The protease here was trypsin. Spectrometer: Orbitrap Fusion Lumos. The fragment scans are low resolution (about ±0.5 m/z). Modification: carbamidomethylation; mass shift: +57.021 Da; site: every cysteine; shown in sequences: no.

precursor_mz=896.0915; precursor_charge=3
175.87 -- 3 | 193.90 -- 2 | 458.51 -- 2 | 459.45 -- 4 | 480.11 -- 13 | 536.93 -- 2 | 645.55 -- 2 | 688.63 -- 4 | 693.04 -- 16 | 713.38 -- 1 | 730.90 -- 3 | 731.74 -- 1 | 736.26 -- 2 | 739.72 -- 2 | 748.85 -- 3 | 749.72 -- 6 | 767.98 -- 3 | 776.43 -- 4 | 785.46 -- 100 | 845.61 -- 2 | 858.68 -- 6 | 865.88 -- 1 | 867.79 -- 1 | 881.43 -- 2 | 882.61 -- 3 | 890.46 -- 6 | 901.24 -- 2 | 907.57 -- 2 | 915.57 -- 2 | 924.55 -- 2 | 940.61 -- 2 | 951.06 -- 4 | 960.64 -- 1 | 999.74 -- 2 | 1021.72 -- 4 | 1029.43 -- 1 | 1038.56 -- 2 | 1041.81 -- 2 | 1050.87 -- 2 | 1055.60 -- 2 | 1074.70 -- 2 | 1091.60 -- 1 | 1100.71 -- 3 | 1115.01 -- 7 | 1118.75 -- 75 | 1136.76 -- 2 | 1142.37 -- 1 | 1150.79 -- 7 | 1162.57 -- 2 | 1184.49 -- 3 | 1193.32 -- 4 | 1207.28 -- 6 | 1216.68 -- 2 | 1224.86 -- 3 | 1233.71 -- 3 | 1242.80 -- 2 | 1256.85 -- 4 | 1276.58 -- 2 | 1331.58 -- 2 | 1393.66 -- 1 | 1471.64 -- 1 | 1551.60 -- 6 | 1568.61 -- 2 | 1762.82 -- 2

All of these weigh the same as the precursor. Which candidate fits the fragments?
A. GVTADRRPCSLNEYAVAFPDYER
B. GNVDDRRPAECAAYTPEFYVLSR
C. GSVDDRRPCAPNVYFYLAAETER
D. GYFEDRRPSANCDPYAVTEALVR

GYFEDRRPSANCDPYAVTEALVR, choice D. Matched b and y fragment ions: 3 for A, 2 for B, 5 for C and 19 for D.

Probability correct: 99%
Peak identities:
- y6, 688.63
- y19+++, 730.90
- y8, 858.68
- prec-H2O+++, 890.46
- b7-NH3, 907.57
- y10-H2O, 1100.71
- b19++, 1115.01
- y10, 1118.75
- b20++, 1150.79
- b10-NH3, 1162.57
- b21++, 1207.28
- y21-H2O++, 1224.86
- b22++, 1256.85
- y16, 1762.82